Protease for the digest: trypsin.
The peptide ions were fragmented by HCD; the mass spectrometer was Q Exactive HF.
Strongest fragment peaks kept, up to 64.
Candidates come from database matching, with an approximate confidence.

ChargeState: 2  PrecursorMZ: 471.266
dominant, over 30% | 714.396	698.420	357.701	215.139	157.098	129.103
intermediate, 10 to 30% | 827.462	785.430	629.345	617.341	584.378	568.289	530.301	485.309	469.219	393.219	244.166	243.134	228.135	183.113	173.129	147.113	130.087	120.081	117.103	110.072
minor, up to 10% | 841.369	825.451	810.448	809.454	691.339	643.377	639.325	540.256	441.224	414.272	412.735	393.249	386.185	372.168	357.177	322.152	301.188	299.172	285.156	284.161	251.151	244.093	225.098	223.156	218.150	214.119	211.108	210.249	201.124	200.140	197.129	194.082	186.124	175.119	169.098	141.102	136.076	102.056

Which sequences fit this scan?
GVAPSHFVK - firm

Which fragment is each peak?
147.113: y1, 393.249: y3, 617.341: y5, 714.396: y6, 357.701: y6 2+, 785.430: y7, 393.219: y7 2+, 157.098: b2, 228.135: b3, 130.087: y1-NH3, 129.103: a2, 200.140: a3, 141.102: int(AP-CO), 169.098: int(AP), 225.098: int(SH), 322.152: int(PSH), 372.168: int(SHF), 469.219: int(PSHF), 568.289: int(PSHFV), 110.072: imm. H, 120.081: imm. F

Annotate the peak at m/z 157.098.
The signal at m/z 157.098 corresponds to b2, namely the first 2 residues (GV), charge 1+.

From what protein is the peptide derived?
40S ribosomal protein S19-like (LOC116295567, A0A6P8HV75, Actinia tenebrosa), residues 87 to 95.